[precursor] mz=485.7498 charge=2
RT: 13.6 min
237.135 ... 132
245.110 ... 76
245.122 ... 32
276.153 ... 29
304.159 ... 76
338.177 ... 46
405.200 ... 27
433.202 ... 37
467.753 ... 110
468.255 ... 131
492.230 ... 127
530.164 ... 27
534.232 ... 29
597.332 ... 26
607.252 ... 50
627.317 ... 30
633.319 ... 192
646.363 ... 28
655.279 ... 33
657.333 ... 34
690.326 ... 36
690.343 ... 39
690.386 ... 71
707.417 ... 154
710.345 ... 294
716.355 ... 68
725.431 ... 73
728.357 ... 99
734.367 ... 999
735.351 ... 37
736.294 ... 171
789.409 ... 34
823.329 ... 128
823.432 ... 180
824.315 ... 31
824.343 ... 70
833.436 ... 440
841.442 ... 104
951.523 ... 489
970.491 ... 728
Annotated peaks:
ion	m/z
y6	734.367
p	970.491
y7	833.436
y5	633.319
b2	237.135
y2	304.159
y6-H2O	716.355
b3	338.177
y3	433.202
Leading candidate: HVTVTEER - secure
Mods: none; Calculated monoisotopic mass: 969.4880 Da; Matched intensity: 49%; Cleavages seen: 5 of 7; Species: Caulobacter vibrioides; Observed mass: 969.485 Da; Stretches of unproven order: V4-T5, E7-R8

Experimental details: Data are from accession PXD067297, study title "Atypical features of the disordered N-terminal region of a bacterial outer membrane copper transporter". Sampled organism(s): Caulobacter vibrioides NA1000. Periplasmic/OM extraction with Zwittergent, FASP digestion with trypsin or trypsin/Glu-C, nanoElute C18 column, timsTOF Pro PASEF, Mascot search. Recorded for this sample: strain: NA1000; medium: PYE. Peptides were produced with trypsin as the protease. Analysis was carried out on timsTOF Pro.